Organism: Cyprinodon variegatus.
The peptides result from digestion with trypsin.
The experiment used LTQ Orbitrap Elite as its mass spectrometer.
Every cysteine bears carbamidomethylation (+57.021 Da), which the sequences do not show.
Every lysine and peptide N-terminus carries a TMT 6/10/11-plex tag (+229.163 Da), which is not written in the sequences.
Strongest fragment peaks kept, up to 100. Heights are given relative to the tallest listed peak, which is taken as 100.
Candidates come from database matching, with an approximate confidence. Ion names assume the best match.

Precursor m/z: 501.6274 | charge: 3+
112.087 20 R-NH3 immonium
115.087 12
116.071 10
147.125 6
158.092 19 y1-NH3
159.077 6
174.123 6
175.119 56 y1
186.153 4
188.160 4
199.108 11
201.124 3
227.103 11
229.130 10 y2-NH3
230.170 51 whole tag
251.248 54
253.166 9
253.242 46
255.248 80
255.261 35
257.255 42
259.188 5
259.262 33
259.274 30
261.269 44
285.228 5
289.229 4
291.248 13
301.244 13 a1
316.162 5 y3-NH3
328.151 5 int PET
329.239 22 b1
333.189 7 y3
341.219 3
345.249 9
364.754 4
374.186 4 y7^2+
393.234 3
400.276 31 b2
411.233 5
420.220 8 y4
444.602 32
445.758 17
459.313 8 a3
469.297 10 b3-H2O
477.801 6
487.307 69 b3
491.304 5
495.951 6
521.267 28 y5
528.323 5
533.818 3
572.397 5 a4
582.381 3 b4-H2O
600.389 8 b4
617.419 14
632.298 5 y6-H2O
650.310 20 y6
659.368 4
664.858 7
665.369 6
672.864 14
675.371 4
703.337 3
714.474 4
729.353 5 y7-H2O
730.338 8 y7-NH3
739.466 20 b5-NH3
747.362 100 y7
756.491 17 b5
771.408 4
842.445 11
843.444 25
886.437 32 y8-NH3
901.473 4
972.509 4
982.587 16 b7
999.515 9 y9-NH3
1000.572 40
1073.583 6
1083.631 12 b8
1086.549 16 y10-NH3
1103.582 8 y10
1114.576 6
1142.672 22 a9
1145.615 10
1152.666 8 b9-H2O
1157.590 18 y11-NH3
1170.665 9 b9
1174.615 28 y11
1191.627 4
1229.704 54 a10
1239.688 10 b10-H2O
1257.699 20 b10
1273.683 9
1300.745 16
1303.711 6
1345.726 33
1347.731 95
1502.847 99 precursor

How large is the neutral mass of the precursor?
Neutral mass = 3 × (m/z − 1.00728) = 1501.860 Da.

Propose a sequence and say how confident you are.
VASIRPETSSAR (0.90)

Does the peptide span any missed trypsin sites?
The peptide contains none.

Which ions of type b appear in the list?
b1, b2, b3, b4, b5, b7, b8, b9 and b10.

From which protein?
Acyl-CoA dehydrogenase long chain (A0A3Q2E541), residues 44 to 55.